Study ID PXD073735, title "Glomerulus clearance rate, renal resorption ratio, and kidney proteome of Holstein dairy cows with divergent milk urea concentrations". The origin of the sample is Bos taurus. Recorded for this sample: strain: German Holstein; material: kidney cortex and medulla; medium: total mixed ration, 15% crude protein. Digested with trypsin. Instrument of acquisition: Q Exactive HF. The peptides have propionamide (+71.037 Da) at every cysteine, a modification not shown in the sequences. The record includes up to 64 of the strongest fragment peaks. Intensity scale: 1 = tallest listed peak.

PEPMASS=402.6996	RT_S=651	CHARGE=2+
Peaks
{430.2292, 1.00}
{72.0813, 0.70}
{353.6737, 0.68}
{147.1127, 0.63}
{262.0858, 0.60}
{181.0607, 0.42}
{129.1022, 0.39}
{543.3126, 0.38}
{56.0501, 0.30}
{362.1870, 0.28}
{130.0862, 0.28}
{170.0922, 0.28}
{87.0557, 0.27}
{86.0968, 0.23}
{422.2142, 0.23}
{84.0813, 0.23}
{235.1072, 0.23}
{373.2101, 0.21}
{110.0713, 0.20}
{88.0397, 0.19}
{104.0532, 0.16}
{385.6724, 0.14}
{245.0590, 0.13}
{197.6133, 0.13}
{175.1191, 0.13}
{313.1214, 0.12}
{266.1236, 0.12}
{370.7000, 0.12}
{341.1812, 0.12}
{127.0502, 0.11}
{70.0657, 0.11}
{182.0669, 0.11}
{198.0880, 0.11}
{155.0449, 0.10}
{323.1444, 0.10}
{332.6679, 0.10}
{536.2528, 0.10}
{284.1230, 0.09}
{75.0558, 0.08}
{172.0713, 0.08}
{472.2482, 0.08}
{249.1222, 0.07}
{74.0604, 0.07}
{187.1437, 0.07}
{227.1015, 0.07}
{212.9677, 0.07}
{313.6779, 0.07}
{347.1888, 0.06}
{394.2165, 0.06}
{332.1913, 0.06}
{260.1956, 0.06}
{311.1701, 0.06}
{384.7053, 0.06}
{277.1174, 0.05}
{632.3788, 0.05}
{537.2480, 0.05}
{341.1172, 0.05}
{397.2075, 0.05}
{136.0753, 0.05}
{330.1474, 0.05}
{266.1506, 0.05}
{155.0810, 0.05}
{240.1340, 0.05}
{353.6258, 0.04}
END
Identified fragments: 70.0657 [immonium P]; 84.0813 [immonium K-NH3]; 86.0968 [immonium L/I]; 87.0557 [a(1)]; 104.0532 [immonium M]; 129.1022 [y(1)-H2O]; 130.0862 [y(1)-NH3]; 147.1127 [y(1)]; 198.0880 [b(2)-CH4SO]; 245.0590 [b(2)-NH3]; 262.0858 [b(2)]; 284.1230 [internal GPE]; 311.1701 [b(3)-CH4SO]; 370.7000 [precursor-CH4SO++]; 373.2101 [y(3)]; 397.2075 [internal IGPE]; 430.2292 [y(4)]; 543.3126 [y(5)]
Rank 1: NM(+15.99)IGPEK [98%]
Mods: oxidation on M2; Elemental formula: C33H57N9O12S; Calculated monoisotopic mass: 803.3847 Da; Precursor error: -0.1 ppm; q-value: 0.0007; Species: Bos taurus; Observed mass: 803.385 Da